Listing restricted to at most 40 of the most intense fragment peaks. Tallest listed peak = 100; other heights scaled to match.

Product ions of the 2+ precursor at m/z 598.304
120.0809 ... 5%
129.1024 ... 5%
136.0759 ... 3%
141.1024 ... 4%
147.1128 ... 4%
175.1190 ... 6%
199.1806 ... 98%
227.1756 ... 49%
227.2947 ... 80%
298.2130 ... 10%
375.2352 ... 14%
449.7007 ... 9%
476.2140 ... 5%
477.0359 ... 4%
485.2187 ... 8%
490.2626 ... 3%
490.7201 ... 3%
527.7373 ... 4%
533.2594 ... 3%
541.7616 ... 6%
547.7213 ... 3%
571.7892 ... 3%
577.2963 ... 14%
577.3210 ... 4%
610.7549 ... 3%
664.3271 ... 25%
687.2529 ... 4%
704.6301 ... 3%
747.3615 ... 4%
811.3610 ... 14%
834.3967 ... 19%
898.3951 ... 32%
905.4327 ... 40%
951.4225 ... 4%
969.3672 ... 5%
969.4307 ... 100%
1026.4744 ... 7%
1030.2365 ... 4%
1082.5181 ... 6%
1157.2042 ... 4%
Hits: {"LIASM[Oxidation]SSDSLR": 0.99}
Formula: C48H86N14O19S; Monoisotopic mass: 1194.5914 Da; Matched intensity: 75%; Bond coverage: 9 of 10; Protein: Coagulation factor XIII A chain (F13A1, P00488); Species: Homo sapiens; Neutral mass: 1194.593 Da; Order not shown by the fragments: S9-L10
Assigned peaks: 175.12 -> y1, 375.24 -> y3, 490.26 -> y4, 577.30 -> y5, 664.33 -> y6, 811.36 -> y7, 898.40 -> y8, 449.70 -> y8 2+, 969.43 -> y9, 485.22 -> y9 2+, 1082.52 -> y10, 541.76 -> y10 2+, 227.18 -> b2, 298.21 -> b3, 747.36 -> y7-CH4SO, 834.40 -> y8-CH4SO, 905.43 -> y9-CH4SO, 951.42 -> y9-H2O, 476.21 -> y9-H2O 2+, 199.18 -> a2

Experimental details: Species sampled: Homo sapiens. Proteolytic enzyme: trypsin. Acquired on Orbitrap Exploris 480 with HCD.